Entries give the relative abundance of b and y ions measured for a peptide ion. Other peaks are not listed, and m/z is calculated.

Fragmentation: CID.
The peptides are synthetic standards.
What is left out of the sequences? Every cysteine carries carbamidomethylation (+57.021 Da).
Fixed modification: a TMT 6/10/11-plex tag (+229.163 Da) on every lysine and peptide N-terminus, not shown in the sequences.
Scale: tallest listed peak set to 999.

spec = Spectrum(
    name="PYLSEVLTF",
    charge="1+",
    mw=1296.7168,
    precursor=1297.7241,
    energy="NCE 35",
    peaks={1031.597: (999, "b7"), 918.513: (929, "b6"), 1132.645: (669, "b8"), 819.445: (609, "b5"), 603.370: (140, "b3"), 690.402: (90, "b4"), 490.286: (80, "b2")}
)

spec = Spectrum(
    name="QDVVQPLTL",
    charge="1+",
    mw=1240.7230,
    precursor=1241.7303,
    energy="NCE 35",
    peaks={799.451: (999, "b5"), 671.393: (310, "b4"), 473.256: (250, "b2"), 1009.588: (240, "b7"), 1110.636: (210, "b8"), 572.324: (200, "b3"), 896.504: (40, "b6"), 571.345: (20, "y5"), 358.229: (10, "b1"), 670.413: (10, "y6")}
)

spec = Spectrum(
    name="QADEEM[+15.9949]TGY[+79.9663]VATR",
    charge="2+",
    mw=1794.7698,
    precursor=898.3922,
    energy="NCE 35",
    peaks={544.293: (999, "b3"), 802.378: (310, "b5"), 1252.492: (250, "y10"), 673.335: (210, "b4"), 847.371: (180, "y7"), 358.229: (150, "b1"), 994.406: (130, "y8"), 746.323: (120, "y6"), 446.272: (100, "y4"), 1438.556: (100, "y12"), 429.266: (90, "b2"), 949.413: (90, "b6"), 1350.512: (70, "b9"), 1449.581: (70, "b10"), 347.204: (60, "y3"), 1123.449: (60, "y9"), 1367.518: (60, "y11"), 1050.461: (40, "b7"), 689.302: (30, "y5"), 1621.665: (30, "b12"), 276.167: (20, "y2"), 562.228: (20, "y9++"), 1107.483: (20, "b8"), 1520.618: (20, "b11"), 684.263: (10, "y11++")}
)

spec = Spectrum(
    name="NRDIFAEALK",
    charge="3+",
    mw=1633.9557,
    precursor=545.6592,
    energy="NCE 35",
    peaks={308.174: (999, "b3++"), 376.276: (929, "y1"), 538.290: (929, "b7++"), 560.397: (839, "y3"), 489.360: (789, "y2"), 573.809: (619, "b8++"), 473.769: (559, "b6++"), 438.250: (340, "b5++"), 689.440: (320, "y4"), 630.351: (270, "b9++"), 760.477: (210, "y5"), 1020.629: (210, "y7"), 364.716: (100, "b4++"), 250.661: (70, "b2++"), 1075.573: (60, "b7"), 615.341: (50, "b3"), 875.494: (50, "b5"), 907.545: (50, "y6"), 500.314: (40, "b2"), 946.531: (40, "b6"), 1146.610: (40, "b8"), 245.184: (30, "y2++"), 344.213: (30, "b1"), 646.382: (30, "y9++"), 728.425: (30, "b4"), 1259.695: (30, "b9"), 188.642: (20, "y1++"), 345.223: (20, "y4++"), 1135.656: (20, "y8")}
)

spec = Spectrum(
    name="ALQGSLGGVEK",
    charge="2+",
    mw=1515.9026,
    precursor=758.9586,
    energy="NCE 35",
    peaks={975.567: (999, "y8"), 718.430: (939, "y5"), 542.350: (719, "b3"), 414.291: (539, "b2"), 1103.626: (539, "y9"), 376.276: (529, "y1"), 1141.641: (529, "b10"), 505.318: (450, "y2"), 686.403: (410, "b5"), 799.488: (410, "b6"), 301.207: (400, "b1"), 1216.710: (400, "y10"), 661.408: (390, "y4"), 831.514: (320, "y6"), 918.546: (320, "y7"), 1012.599: (280, "b9"), 856.509: (270, "b7"), 599.371: (240, "b4"), 913.530: (190, "b8"), 604.387: (130, "y3"), 359.718: (30, "y5++"), 608.859: (30, "y10++"), 488.287: (10, "y8++")}
)

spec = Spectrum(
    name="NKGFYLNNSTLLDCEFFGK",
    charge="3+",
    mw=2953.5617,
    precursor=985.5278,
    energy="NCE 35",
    peaks={912.525: (999, "b12++"), 970.038: (789, "b13++"), 1131.534: (749, "y7"), 856.477: (659, "y5"), 1114.575: (599, "b15++"), 1261.643: (549, "b17++"), 1016.507: (529, "y6"), 855.983: (500, "b11++"), 1244.618: (400, "y8"), 727.434: (380, "y4"), 1188.109: (330, "b16++"), 580.366: (310, "y3"), 705.401: (310, "b8++"), 748.917: (280, "b9++"), 799.441: (280, "b10++"), 433.297: (270, "y2"), 376.276: (180, "y1"), 1050.053: (180, "b14++"), 943.980: (170, "y14++"), 1068.624: (170, "b5"), 1357.702: (160, "y9"), 534.816: (150, "b5++"), 1458.750: (150, "y10"), 648.379: (140, "b7++"), 1181.708: (130, "b6"), 905.561: (120, "b4"), 1290.154: (120, "b18++"), 1295.751: (110, "b7"), 591.358: (80, "b6++"), 773.395: (60, "y11++"), 887.438: (60, "y13++"), 1099.046: (60, "y16++"), 1545.782: (60, "y11"), 729.879: (50, "y10++"), 758.492: (50, "b3"), 1127.556: (50, "y17++"), 1306.185: (50, "y18++"), 1597.874: (50, "b10"), 701.471: (40, "b2"), 830.416: (40, "y12++"), 1409.794: (40, "b8"), 1496.826: (40, "b9"), 1773.868: (40, "y13"), 428.742: (30, "y5++"), 453.284: (30, "b4++"), 1025.511: (30, "y15++"), 1710.958: (30, "b11"), 508.757: (20, "y6++"), 679.355: (20, "y9++"), 1824.042: (20, "b12"), 344.213: (10, "b1"), 351.239: (10, "b2++"), 622.813: (10, "y8++"), 1659.825: (10, "y12")}
)

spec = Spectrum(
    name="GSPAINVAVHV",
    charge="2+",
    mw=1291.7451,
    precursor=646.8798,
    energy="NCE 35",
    peaks={588.340: (999, "b10++"), 1038.615: (959, "b9"), 255.145: (300, "y2"), 939.546: (300, "b8"), 638.362: (180, "y6"), 769.441: (150, "b6"), 868.509: (110, "b7"), 542.314: (60, "b4"), 655.398: (60, "b5"), 354.214: (50, "y3"), 425.251: (50, "y4"), 524.319: (40, "y5"), 374.224: (20, "b2"), 471.276: (20, "b3"), 919.536: (20, "y9"), 376.227: (10, "y7++"), 751.446: (10, "y7")}
)

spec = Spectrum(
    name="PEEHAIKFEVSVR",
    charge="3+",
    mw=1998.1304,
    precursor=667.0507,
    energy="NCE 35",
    peaks={913.017: (999, "b12++"), 707.922: (881, "y10++"), 772.443: (646, "y11++"), 460.288: (588, "y4"), 632.377: (588, "b7++"), 770.432: (548, "b9++"), 230.648: (529, "y4++"), 585.308: (490, "b3"), 639.393: (490, "y9++"), 547.332: (470, "y7++"), 819.966: (450, "b10++"), 863.482: (431, "b11++"), 456.266: (353, "b2"), 603.874: (294, "y8++"), 736.399: (255, "y6"), 836.965: (235, "y12++"), 722.367: (215, "b4"), 361.219: (176, "y3"), 397.206: (176, "b5++"), 793.404: (176, "b5"), 589.330: (157, "y5"), 705.911: (118, "b8++"), 906.488: (98, "b6"), 1093.657: (98, "y7"), 1277.778: (39, "y9"), 368.703: (20, "y6++"), 453.748: (20, "b6++"), 1206.741: (20, "y8")}
)